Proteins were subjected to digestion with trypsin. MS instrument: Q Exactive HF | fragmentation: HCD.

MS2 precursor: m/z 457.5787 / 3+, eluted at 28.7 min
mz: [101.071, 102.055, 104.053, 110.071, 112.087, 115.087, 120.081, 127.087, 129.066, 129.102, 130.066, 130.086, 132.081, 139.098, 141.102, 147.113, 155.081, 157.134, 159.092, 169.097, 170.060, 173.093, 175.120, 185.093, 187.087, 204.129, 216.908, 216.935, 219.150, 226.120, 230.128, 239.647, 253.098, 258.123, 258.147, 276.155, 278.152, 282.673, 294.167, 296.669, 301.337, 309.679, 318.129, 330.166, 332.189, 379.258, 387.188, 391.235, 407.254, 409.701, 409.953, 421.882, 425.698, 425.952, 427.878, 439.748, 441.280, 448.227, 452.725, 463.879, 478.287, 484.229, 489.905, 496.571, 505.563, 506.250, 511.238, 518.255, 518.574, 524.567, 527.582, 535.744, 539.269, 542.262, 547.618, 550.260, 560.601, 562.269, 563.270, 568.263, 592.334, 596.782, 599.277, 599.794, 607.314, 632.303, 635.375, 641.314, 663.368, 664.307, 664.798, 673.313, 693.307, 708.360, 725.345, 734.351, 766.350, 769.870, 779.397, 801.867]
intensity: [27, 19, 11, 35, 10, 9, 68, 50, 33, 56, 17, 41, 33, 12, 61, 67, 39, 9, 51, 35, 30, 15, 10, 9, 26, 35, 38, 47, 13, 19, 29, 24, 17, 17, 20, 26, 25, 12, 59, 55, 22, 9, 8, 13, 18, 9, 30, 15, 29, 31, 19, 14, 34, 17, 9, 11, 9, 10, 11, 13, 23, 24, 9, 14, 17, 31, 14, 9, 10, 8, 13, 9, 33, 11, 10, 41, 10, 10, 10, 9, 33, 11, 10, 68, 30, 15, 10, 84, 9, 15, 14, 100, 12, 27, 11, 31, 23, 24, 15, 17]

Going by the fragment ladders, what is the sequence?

Precursor record: m/z 457.5787 | charge 3+ | neutral mass 1369.714 Da.

y ladder (C-terminus first), start = water + proton (19.018):
y1 147.113: +128.095 = K
y2 278.152: +131.039 = M
y3 391.235: +113.083 = L/I
y5 607.314: +216.079 = possibly C + L/I, or D + T, or E + S (order not shown)
y6 708.360: +101.046 = T
y7 779.397: +71.037 = A
Step from the final y ion to the whole peptide (MH+): 591.32 = an unread stretch

Take a proton (1.007) as the start and read the b series from the N-terminus:
b2 294.167: +293.160 = possibly H + R (order not shown)
b3 407.254: +113.087 = L/I
b4 478.287: +71.033 = A
b5 592.334: +114.047 = N
b6 663.368: +71.034 = A

Combined: <gap 293.160>LANAT<gap 216.079>LMK. These steps give only the mass of each gap. Leu and Ile weigh the same, so both are written L.

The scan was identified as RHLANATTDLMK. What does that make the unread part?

293.160 = RH (calculated 293.160)
216.079 = TD (calculated 216.075)
Its calculated mass is 1369.714 Da, and the precursor gives 1369.714.

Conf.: firm
Fragment matches: 147.113 -> y(1) | 278.152 -> y(2) | 391.235 -> y(3) | 607.314 -> y(5) | 708.360 -> y(6) | 779.397 -> y(7) | 294.167 -> b(2) | 407.254 -> b(3) | 204.129 -> b(3)++ | 478.287 -> b(4) | 239.647 -> b(4)++ | 592.334 -> b(5) | 296.669 -> b(5)++ | 663.368 -> b(6) | 332.189 -> b(6)++ | 129.102 -> y(1)-H2O | 130.086 -> y(1)-NH3 | 276.155 -> b(2)-H2O | 379.258 -> a(3) | 635.375 -> a(6) | 318.129 -> int(TTD) | 330.166 -> int(TDL) | 104.053 -> imm(M) | 110.071 -> imm(H) | 112.087 -> imm(R-NH3)